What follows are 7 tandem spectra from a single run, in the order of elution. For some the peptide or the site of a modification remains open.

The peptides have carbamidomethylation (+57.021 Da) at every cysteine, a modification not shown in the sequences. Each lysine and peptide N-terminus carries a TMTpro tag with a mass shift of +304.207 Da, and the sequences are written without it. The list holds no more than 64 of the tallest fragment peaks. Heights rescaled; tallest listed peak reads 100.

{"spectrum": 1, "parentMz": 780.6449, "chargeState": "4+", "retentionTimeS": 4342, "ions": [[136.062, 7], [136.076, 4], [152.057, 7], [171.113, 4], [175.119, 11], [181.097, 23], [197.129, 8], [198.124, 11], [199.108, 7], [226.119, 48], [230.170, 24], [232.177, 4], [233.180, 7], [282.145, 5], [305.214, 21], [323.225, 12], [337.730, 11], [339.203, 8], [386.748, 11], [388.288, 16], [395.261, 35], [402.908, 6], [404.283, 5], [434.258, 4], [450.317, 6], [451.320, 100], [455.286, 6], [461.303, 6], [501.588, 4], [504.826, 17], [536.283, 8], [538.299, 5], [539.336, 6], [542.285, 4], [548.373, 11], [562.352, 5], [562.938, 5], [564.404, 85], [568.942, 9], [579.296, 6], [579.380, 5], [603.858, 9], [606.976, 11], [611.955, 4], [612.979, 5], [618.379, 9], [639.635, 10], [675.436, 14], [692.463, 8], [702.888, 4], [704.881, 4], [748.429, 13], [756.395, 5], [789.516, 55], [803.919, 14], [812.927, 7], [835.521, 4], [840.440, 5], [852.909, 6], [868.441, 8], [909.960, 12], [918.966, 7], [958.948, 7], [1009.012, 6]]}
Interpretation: KRDS[+79.9663]ESESDET[+79.9663]PTVPQLK at M+1 (prob. 40%); alternatively KRDS[+79.9663]ES[+79.9663]ESDETPTVPQLK at M+1 (prob. 25%); alternatively KRDS[+79.9663]ESES[+79.9663]DETPTVPQLK at M+1 (prob. 20%); alternatively none of these (prob. 15%)
Observed mass: 3118.550 Da (M+1 peak)
Assignments for the leading candidate:
m/z 171.113: int(PT-CO)
m/z 181.097: int(PT-H2O)
m/z 197.129: int(VP)
m/z 198.124: int(PQ-CO)
m/z 199.108: int(PT)
m/z 226.119: int(PQ)
m/z 305.214: cleaved tag
m/z 339.203: int(PQL)
m/z 386.748: y_4-NH3^2
m/z 395.261: y_4^2
m/z 451.320: y_1
m/z 504.826: b_3^2
m/z 539.336: b_4-H3PO4^2
m/z 564.404: y_2
m/z 603.858: b_5-H3PO4^2
m/z 675.436: y_3-NH3
m/z 692.463: y_3
m/z 756.395: y_10^2
m/z 789.516: y_4
m/z 812.927: b_9-H3PO4^2
m/z 852.909: b_9-H2O^2

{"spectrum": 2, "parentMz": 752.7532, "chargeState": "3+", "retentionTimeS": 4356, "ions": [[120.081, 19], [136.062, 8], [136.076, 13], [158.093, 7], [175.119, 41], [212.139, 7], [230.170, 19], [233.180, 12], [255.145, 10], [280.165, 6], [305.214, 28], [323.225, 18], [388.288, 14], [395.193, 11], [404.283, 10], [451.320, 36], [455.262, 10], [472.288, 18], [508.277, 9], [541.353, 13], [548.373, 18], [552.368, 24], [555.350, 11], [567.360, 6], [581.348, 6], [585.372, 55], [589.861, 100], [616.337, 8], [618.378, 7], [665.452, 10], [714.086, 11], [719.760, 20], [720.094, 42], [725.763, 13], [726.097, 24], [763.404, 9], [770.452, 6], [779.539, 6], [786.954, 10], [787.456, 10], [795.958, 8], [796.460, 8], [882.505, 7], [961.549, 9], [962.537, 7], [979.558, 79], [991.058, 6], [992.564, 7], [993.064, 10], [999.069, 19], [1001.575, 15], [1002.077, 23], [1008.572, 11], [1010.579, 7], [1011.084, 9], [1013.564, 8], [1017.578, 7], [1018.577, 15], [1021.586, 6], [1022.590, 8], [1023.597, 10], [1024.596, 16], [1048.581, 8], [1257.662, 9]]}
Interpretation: KRSES[+79.9663]PPAELPSLR at M+1 (prob. 90%)
Mods: phosphorylation on S5
Bond coverage: 6 of 13
Observed mass: 2255.238 Da (M+1 peak)
Assignments:
m/z 158.093: y_1-NH3
m/z 175.119: y_1
m/z 305.214: cleaved tag
m/z 395.193: int(PPAE)
m/z 455.262: y_4-NH3
m/z 472.288: y_4
m/z 508.277: int(PPAEL)
m/z 555.350: b_4^2
m/z 567.360: y_5-H2O
m/z 585.372: y_5
m/z 589.861: b_5-H3PO4^2
m/z 719.760: p-H3PO4^3
m/z 720.094: p-H3PO4^3 13C
m/z 786.954: b_9-H3PO4^2
m/z 787.456: b_9-H3PO4^2 13C
m/z 882.505: y_8
m/z 961.549: y_9-H2O
m/z 962.537: y_9-NH3
m/z 979.558: y_9
m/z 1048.581: y_10-H3PO4

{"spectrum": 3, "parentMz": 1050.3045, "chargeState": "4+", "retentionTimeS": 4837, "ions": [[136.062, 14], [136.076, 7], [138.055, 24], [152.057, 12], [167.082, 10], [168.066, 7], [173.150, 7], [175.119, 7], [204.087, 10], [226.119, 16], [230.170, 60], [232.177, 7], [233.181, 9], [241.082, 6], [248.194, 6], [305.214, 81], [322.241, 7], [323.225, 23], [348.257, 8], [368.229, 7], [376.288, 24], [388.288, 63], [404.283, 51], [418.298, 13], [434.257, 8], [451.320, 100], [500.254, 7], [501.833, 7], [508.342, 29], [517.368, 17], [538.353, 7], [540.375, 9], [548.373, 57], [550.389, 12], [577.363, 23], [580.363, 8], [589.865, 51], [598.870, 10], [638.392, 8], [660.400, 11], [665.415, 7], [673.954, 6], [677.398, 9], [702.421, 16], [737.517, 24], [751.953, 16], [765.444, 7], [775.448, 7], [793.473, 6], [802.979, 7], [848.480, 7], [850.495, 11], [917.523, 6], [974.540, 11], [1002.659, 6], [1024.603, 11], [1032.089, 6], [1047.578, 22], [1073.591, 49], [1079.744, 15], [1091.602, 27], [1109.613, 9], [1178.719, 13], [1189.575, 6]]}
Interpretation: VLCKS[+79.9663]PQVTTENITTNTKPQTSTS[+79.9663]GK at M+1 (prob. 75%); alternatively VLCKS[+79.9663]PQVTTENITTNTKPQTS[+79.9663]TSGK at M+1 (prob. 10%); alternatively VLCKS[+79.9663]PQVTTENITTNTKPQTST[+79.9663]SGK at M+1 (prob. 5%)
Observed mass: 4197.189 Da (M+1 peak)
Assignments for the leading candidate:
m/z 305.214: cleaved tag
m/z 376.288: a_1
m/z 404.283: b_1
m/z 451.320: y_1
m/z 508.342: y_2
m/z 517.368: b_2
m/z 577.363: y_3-H3PO4
m/z 589.865: b_5-H3PO4^2
m/z 638.392: b_6-H3PO4^2
m/z 677.398: b_3
m/z 702.421: b_7-H3PO4^2
m/z 751.953: b_8-H3PO4^2
m/z 765.444: y_5-H3PO4
m/z 917.523: b_11-H3PO4^2
m/z 974.540: b_12-H3PO4^2
m/z 1091.602: y_8-H3PO4
m/z 1178.719: b_5-H3PO4
m/z 1189.575: y_8

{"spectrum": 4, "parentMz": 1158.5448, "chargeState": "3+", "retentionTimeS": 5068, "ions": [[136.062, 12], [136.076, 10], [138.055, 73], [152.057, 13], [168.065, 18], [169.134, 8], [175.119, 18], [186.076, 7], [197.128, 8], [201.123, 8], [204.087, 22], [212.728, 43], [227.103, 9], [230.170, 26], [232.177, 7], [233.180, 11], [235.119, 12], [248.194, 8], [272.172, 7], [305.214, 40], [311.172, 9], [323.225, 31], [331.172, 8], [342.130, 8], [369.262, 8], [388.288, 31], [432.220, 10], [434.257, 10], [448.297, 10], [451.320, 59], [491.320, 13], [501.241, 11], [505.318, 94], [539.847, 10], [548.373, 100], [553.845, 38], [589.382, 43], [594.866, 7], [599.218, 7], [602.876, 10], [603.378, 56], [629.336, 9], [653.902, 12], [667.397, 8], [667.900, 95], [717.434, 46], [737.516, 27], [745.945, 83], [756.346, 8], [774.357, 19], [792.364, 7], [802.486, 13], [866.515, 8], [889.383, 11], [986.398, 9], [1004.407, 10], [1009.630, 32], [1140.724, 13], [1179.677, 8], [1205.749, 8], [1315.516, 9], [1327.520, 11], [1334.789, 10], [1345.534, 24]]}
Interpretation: KASNPVEVGIQVTPEDDDCLS[+79.9663]TSS[+79.9663]R at M+1 (prob. 25%); alternatively KASNPVEVGIQVT[+79.9663]PEDDDCLSTSS[+79.9663]R at M+1 (prob. 25%); alternatively KASNPVEVGIQVT[+79.9663]PEDDDCLSTS[+79.9663]SR at M+1 (prob. 20%); alternatively KASNPVEVGIQVTPEDDDCLS[+79.9663]TS[+79.9663]SR at M+1 (prob. 15%); alternatively none of these (prob. 15%)
Observed mass: 3472.613 Da (M+1 peak)
Assignments for the leading candidate:
m/z 169.134: int(PV-CO)
m/z 175.119: y_1
m/z 197.128: int(PV)
m/z 201.123: int(VT)
m/z 227.103: int(PE)
m/z 305.214: cleaved tag
m/z 311.172: int(NPV)
m/z 331.172: y_3-H3PO4
m/z 342.130: int(PED)
m/z 369.262: b_1^2
m/z 432.220: y_4-H3PO4
m/z 448.297: b_3^2
m/z 505.318: b_4^2
m/z 553.845: b_5^2
m/z 594.866: b_6-NH3^2
m/z 599.218: y_5-H3PO4
m/z 603.378: b_6^2
m/z 667.900: b_7^2
m/z 717.434: b_8^2
m/z 737.516: b_1
m/z 745.945: b_9^2
m/z 802.486: b_10^2
m/z 866.515: b_11^2
m/z 1009.630: b_4
m/z 1205.749: b_6
m/z 1334.789: b_7

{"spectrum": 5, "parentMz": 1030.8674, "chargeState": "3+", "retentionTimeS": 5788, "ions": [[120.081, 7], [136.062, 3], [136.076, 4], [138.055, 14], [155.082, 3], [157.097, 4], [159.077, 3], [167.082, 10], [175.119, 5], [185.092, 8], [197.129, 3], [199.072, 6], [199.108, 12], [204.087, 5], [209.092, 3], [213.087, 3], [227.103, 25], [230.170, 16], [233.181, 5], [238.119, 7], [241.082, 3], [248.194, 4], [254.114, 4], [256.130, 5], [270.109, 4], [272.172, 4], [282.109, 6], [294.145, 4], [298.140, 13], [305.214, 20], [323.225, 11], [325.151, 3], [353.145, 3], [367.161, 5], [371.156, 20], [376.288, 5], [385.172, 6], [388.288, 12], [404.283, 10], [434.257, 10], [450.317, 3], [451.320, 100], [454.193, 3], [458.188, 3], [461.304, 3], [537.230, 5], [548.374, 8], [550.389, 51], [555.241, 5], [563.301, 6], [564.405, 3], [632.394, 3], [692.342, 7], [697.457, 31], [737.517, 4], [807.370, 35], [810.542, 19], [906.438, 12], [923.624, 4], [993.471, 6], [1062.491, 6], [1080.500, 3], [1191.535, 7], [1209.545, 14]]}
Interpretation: EEEDVSSEPEASPSADTTILFVK at M+2 (prob. 99%)
Mods: only the fixed ones
Bond coverage: 13 of 22
Observed mass: 3089.580 Da (M+2 peak)
Assignments:
m/z 120.081: imm F
m/z 157.097: int(SP-CO)
m/z 159.077: int(AS)
m/z 167.082: int(SP-H2O)
m/z 185.092: int(SP)
m/z 199.108: int(EP-CO)
m/z 209.092: int(EP-H2O)
m/z 227.103: int(EP)
m/z 238.119: int(ASP-H2O)
m/z 256.130: int(ASP)
m/z 298.140: int(PEA)
m/z 305.214: cleaved tag
m/z 371.156: int(PSAD)
m/z 385.172: int(PEAS)
m/z 434.257: b_1
m/z 451.320: y_1
m/z 550.389: y_2
m/z 563.301: b_2
m/z 692.342: b_3
m/z 697.457: y_3
m/z 807.370: b_4
m/z 810.542: y_4
m/z 906.438: b_5
m/z 923.624: y_5
m/z 993.471: b_6
m/z 1062.491: b_7-H2O
m/z 1080.500: b_7
m/z 1191.535: b_8-H2O
m/z 1209.545: b_8

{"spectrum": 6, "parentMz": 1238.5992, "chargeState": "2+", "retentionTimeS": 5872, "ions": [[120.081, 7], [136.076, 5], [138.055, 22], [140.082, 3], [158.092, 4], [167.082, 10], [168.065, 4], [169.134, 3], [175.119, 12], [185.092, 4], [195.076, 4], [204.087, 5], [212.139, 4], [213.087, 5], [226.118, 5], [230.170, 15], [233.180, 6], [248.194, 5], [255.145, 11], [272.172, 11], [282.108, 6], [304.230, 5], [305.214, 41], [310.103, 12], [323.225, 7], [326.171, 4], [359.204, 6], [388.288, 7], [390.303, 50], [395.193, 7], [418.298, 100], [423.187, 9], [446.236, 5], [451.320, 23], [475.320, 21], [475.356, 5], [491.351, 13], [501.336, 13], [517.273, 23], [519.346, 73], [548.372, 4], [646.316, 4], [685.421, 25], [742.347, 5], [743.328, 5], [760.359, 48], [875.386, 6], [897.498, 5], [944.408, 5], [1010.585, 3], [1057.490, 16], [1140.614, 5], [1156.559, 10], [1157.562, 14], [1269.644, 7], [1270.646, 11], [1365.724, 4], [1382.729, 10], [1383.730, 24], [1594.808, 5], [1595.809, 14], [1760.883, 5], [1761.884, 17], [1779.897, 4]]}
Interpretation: LTPS[+79.9663]PDIIVLS[+79.9663]DNEASSPR at M+1 (prob. 98%)
Mods: phosphorylation on S4 and phosphorylation on S11
Bond coverage: 10 of 18
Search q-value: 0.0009
Observed mass: 2475.184 Da (M+1 peak)
Assignments:
m/z 158.092: y_1-NH3
m/z 167.082: int(SP-H2O)
m/z 175.119: y_1
m/z 185.092: int(SP)
m/z 213.087: int(PD)
m/z 255.145: y_2-NH3
m/z 272.172: y_2
m/z 305.214: cleaved tag
m/z 326.171: int(PDI)
m/z 359.204: y_3
m/z 390.303: a_1
m/z 418.298: b_1
m/z 446.236: y_4
m/z 491.351: a_2
m/z 501.336: b_2-H2O
m/z 517.273: y_5
m/z 519.346: b_2
m/z 646.316: y_6
m/z 685.421: b_4-H3PO4
m/z 742.347: y_7-H2O
m/z 743.328: y_7-NH3
m/z 760.359: y_7
m/z 875.386: y_8
m/z 897.498: b_6-H3PO4
m/z 944.408: y_9-H3PO4
m/z 1010.585: b_7-H3PO4
m/z 1057.490: y_10-H3PO4
m/z 1156.559: y_11-H3PO4
m/z 1157.562: y_11-H3PO4 13C
m/z 1269.644: y_12-H3PO4
m/z 1270.646: y_12-H3PO4 13C
m/z 1382.729: y_13-H3PO4
m/z 1383.730: y_13-H3PO4 13C
m/z 1594.808: y_15-H3PO4
m/z 1595.809: y_15-H3PO4 13C

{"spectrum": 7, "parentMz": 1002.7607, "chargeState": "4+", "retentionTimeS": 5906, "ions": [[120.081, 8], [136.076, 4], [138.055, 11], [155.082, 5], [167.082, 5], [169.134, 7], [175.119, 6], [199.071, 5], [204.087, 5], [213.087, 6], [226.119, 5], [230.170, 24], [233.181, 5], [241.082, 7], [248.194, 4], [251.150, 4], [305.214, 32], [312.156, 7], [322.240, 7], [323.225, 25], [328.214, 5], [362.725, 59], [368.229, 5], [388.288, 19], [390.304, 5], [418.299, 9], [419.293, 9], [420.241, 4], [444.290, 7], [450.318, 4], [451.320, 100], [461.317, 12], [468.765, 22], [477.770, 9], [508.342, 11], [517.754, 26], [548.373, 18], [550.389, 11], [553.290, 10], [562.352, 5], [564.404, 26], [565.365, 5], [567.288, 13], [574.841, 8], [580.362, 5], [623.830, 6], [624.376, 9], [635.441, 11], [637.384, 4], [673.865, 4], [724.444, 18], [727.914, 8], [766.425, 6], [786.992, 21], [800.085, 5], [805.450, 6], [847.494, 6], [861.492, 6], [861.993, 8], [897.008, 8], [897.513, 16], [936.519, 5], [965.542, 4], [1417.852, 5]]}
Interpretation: RPPS[+79.9663]PDVIVLSDS[+79.9663]EQPSS[+79.9663]PRVNGLTTVALK (prob. 30%); alternatively RPPS[+79.9663]PDVIVLS[+79.9663]DSEQPSS[+79.9663]PRVNGLTTVALK (prob. 25%); alternatively RPPS[+79.9663]PDVIVLSDSEQPS[+79.9663]S[+79.9663]PRVNGLTTVALK (prob. 15%); alternatively none of these (prob. 30%)
Observed mass: 4007.014 Da
Assignments for the leading candidate:
m/z 213.087: int(PD)
m/z 226.119: int(QP)
m/z 305.214: cleaved tag
m/z 312.156: int(PDV)
m/z 328.214: b_3^2
m/z 362.725: b_4-H3PO4^2
m/z 451.320: y_1
m/z 461.317: b_1
m/z 468.765: b_6-H3PO4^2
m/z 517.754: b_6^2
m/z 564.404: y_2
m/z 567.288: b_7^2
m/z 574.841: b_8-H3PO4^2
m/z 623.830: b_8^2
m/z 624.376: b_9-H3PO4^2
m/z 635.441: y_3
m/z 724.444: b_4-H3PO4
m/z 786.992: y_12^2
m/z 861.492: y_13-H2O^2
m/z 861.993: y_13-H2O^2 13C
m/z 936.519: b_6-H3PO4

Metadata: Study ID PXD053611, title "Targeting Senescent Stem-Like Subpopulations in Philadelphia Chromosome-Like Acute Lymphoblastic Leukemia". The sample comes from Mus musculus. Experimental condition: run type: fraction series; material: leukemia cells from xenograft; health: CRLF2-rearranged Ph-like B-cell acute lymphoblastic leukemia; treatment: ruxolitinib in vivo; extract: TiO2 phosphopeptide enrichment; mixed channels: ruxolitinib 0, 3, 7, 28, 56 days in two xenograft models; fraction: 15. Proteins were digested with trypsin. Instrument and fragmentation method: Q Exactive HF, HCD.